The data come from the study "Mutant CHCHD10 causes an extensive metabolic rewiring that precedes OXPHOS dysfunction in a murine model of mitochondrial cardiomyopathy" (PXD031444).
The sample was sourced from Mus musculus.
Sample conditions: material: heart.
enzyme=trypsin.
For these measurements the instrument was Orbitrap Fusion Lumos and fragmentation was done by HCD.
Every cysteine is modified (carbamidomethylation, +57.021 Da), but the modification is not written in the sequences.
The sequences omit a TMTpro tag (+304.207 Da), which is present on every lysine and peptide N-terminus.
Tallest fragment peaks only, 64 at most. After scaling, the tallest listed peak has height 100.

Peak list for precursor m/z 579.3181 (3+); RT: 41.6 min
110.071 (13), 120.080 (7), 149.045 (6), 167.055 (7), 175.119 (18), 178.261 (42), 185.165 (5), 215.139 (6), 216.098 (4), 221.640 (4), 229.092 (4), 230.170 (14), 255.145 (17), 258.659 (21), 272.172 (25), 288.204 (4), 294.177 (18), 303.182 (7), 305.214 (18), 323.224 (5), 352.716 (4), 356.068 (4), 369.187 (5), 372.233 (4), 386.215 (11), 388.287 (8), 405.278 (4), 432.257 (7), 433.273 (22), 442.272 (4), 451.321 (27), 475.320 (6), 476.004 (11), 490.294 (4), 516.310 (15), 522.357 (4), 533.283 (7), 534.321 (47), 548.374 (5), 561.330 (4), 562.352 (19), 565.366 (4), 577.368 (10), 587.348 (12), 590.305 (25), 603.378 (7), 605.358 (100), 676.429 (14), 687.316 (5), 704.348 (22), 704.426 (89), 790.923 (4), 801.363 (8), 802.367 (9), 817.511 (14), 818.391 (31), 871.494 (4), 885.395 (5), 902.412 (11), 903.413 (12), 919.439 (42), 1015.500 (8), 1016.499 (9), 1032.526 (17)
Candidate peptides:
  QTAVITNNGFNPR (high)
Calculated monoisotopic mass: 1734.9338 Da
Precursor error: -0.7 ppm
Intensity explained: 69%
Bond coverage: 12 of 12
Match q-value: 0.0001
Source protein: 1-phosphatidylinositol 4,5-bisphosphate phosphodiesterase delta-1 (Plcd1, Q8R3B1)
Residues: 671-683
Species: Mus musculus
Residues the ladder does not order: none
Assignments: 175.12 = y1; 272.17 = y2; 386.22 = y3; 533.28 = y4; 590.31 = y5; 704.35 = y6; 818.39 = y7; 919.44 = y8; 1032.53 = y9; 433.27 = b1; 534.32 = b2; 605.36 = b3; 704.43 = b4; 817.51 = b5; 255.15 = y2-NH3; 369.19 = y3-NH3; 687.32 = y6-NH3; 801.36 = y7-NH3; 902.41 = y8-NH3; 1015.50 = y9-NH3; 516.31 = b2-H2O; 587.35 = b3-H2O; 405.28 = a1; 577.37 = a3; 676.43 = a4; 215.14 = IT internal; 216.10 = TN internal; 229.09 = NN internal; 120.08 = imm(F); 305.21 = tag ion; 903.41 = y8-NH3+i; 1016.50 = y9-NH3+i